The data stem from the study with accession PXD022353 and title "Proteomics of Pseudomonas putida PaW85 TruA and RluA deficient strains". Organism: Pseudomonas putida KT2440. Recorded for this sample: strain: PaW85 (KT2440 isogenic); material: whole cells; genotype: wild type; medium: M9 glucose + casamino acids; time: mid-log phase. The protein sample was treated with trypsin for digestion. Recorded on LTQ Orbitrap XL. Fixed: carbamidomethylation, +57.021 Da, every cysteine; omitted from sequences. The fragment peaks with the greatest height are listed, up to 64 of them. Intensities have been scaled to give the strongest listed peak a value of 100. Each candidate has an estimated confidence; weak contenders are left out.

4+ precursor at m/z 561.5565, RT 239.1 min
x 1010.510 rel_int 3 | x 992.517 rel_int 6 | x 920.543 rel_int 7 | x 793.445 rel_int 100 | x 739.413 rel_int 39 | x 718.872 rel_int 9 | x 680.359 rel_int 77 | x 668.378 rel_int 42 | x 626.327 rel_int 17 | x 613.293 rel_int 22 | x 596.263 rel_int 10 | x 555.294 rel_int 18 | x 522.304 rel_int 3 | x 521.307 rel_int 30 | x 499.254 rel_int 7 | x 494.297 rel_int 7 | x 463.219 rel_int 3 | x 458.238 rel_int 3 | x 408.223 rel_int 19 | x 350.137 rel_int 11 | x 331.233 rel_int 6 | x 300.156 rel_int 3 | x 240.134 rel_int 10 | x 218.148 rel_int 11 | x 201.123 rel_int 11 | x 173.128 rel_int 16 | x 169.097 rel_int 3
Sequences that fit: {"IPAPAAFAPSSLNNVLGEYLAK": "90%"}
Formula: C104H163N25O30; Theoretical neutral mass: 2242.1998 Da; Mass error: -1.3 ppm; Source protein: 2,3-bisphosphoglycerate-independent phosphoglycerate mutase (gpmI, Q88CX4); Protein positions: 299-320; Neutral mass: 2242.197 Da; Order not fixed by the main ion series: I1-A6, P9-V15, G17-E18, A21-K22
Annotated peaks: y7 at 793.445 | y6 at 680.359 | b7 at 668.378 | b8 at 739.413 | b6 at 521.307 | int. PSSLNN at 613.293 | int. PAPAA at 408.223 | int. PAPAAF at 555.294 | y2 at 218.148 | y2-NH3 at 201.123 | int. GEY at 350.137 | int. APA at 240.134 | y4 at 494.297 | y3 at 331.233 | b11-H2O at 992.517 | int. PA at 169.097 | int. LGE at 300.156 | int. PAAFA at 458.238 | int. LGEY at 463.219